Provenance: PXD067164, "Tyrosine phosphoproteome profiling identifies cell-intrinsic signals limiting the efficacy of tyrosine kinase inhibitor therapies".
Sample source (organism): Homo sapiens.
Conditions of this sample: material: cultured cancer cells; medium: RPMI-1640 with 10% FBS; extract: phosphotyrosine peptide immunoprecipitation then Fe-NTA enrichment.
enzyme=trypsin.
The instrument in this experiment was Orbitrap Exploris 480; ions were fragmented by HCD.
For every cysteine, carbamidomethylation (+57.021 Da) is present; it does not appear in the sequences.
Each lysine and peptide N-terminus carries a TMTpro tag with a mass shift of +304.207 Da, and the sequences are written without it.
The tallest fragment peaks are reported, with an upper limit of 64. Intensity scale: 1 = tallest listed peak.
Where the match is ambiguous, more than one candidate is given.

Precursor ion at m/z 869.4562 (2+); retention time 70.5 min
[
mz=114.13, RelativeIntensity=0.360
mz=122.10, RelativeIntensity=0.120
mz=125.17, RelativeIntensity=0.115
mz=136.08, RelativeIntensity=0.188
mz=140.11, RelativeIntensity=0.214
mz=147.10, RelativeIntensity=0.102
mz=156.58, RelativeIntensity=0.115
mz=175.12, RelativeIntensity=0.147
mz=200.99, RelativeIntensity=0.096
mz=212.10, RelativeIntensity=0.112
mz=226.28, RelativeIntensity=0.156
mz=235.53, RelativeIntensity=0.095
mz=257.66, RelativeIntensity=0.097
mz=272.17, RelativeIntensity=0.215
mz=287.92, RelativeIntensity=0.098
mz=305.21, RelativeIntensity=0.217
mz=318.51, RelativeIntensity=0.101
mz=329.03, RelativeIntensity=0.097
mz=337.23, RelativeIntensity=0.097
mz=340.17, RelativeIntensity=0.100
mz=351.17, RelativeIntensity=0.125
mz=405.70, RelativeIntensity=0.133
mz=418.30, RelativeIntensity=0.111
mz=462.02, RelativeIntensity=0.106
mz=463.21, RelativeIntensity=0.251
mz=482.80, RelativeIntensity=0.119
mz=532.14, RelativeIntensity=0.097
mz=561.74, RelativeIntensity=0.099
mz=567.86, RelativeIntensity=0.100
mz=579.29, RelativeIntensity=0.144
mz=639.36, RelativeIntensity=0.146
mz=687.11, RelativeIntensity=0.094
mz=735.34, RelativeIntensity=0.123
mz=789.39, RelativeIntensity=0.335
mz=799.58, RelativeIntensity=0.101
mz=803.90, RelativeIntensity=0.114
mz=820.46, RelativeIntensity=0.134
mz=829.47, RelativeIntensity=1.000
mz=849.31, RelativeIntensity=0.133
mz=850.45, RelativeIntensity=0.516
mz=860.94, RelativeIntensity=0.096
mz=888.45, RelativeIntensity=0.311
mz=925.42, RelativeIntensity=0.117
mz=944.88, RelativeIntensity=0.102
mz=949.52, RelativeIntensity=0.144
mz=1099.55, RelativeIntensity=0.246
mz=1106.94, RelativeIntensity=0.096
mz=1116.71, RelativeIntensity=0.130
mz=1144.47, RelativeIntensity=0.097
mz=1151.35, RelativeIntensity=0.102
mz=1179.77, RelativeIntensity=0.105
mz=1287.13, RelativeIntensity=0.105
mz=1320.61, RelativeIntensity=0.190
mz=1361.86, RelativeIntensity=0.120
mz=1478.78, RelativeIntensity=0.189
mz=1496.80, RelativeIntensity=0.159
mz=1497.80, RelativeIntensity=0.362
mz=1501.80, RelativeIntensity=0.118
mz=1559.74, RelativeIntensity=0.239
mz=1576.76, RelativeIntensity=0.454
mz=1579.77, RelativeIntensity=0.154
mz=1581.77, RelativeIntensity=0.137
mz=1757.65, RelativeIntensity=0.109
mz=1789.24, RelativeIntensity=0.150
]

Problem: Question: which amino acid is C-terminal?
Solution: R = arginine.

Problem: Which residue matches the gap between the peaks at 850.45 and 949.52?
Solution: The residue mass of valine (V) is 99.07, which matches the gap of 99.07.

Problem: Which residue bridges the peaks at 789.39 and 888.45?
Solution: Measured gap 99.06 versus residue mass 99.07: a match to valine (V).

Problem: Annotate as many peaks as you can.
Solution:
175.12	y1 +R
272.17	y2 +P
639.36	y6
850.45	y8 +PN
949.52	y9 +V
1320.61	y11 +Y(ph)Q
418.30	b1 +L
789.39	b3 +Y(ph)Q
888.45	b4 +V
1099.55	b6 +PN
820.46	precursor-98^2+
860.94	precursor-17^2+
579.29	internal PNPQAA
136.08	imm. Y
305.21	cleaved tag

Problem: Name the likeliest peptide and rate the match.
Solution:
* LY(ph)QVPNPQAAPR [99%]

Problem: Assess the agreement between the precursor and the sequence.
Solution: The m/z calculates to 869.4541, so the error is +2.5 ppm.

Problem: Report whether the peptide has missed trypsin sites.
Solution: No, none.

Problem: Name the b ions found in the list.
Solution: b1, b3, b4 and b6.